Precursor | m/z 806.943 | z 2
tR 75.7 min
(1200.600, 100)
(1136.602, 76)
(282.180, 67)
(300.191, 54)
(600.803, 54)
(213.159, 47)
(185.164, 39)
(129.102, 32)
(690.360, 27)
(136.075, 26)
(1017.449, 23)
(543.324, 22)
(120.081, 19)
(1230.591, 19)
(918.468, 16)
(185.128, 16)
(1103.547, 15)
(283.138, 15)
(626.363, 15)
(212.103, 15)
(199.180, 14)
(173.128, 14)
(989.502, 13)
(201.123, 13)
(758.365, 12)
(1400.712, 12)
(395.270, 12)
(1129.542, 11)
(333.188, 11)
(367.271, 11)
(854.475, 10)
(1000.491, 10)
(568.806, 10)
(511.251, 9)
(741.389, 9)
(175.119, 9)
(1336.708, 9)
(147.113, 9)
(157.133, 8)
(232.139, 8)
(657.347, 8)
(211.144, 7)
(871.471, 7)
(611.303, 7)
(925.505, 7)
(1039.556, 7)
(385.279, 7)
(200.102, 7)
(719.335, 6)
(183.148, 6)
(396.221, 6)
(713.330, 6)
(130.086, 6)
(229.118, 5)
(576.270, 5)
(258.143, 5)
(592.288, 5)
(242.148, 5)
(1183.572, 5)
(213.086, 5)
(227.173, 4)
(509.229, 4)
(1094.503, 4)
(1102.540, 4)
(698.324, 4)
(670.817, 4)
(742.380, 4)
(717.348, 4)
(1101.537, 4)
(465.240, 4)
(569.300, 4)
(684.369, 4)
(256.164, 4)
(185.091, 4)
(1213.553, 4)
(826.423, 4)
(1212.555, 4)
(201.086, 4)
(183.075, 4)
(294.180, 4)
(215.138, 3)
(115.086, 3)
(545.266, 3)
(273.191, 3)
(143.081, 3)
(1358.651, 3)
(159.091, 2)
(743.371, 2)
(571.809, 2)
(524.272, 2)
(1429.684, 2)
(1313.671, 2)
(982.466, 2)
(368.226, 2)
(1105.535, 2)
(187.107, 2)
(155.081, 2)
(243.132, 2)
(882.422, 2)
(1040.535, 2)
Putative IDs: {"LVSLPNALDM(+15.99)PLTGR": "almost certain"}
Modified residues: oxidation on M10 | Elemental formula: C70H121N19O22S | Theoretical neutral mass: 1611.8654 Da | Intensity explained: 64% | Bonds covered: 11 of 14 | From protein: Trifunctional enzyme subunit alpha, mitochondrial (A0A7M7GF85) | Residues: 192-206 | Species: Nasonia vitripennis | Observed mass: 1611.871 Da
Fragment ions: 173.128 [internal-SL-CO] | 175.119 [y1] | 183.148 [internal-LP-CO] | 185.164 [a2] | 187.107 [internal-VS] | 201.123 [internal-SL] | 211.144 [internal-LP] | 212.103 [internal-PN] | 213.159 [b2] | 215.138 [internal-LT] | 229.118 [internal-LD] | 232.139 [y2] | 282.180 [b3-H2O] | 283.138 [internal-PNA] | 300.191 [b3] | 333.188 [y3] | 396.221 [internal-LPNA] | 511.251 [internal-PNALD] | 543.324 [y5] | 568.806 [y11-CH4SO^2+] | 592.288 [y11-NH3^2+] | 600.803 [y11^2+] | 626.363 [y6-CH4SO] | 657.347 [y12^2+] | 690.360 [y6] | 741.389 [y14-H2O^2+] | 854.475 [y8-CH4SO] | 918.468 [y8] | 925.505 [y9-CH4SO] | 989.502 [y9] | 1039.556 [y10-CH4SO] | 1103.547 [y10] | 1136.602 [y11-CH4SO] | 1183.572 [y11-NH3] | 1200.600 [y11] | 1313.671 [y12] | 1400.712 [y13]
Apparently also in the isolation window: LAAQTEELFSETFK, charge 2, m/z 807.41; its peaks: 147.113 [y1] | 185.128 [b2] | 256.164 [b3] | 294.180 [y2] | 524.272 [y4] | 611.303 [y5] | 758.365 [y6] | 1000.491 [y8] | 1129.542 [y9] | 1230.591 [y10] | 1358.651 [y11] | 1429.684 [y12]

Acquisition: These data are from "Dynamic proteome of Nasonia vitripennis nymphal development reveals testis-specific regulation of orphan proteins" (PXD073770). Biological source: Nasonia vitripennis. The digesting enzyme was trypsin. Acquisition was done on Q Exactive HF.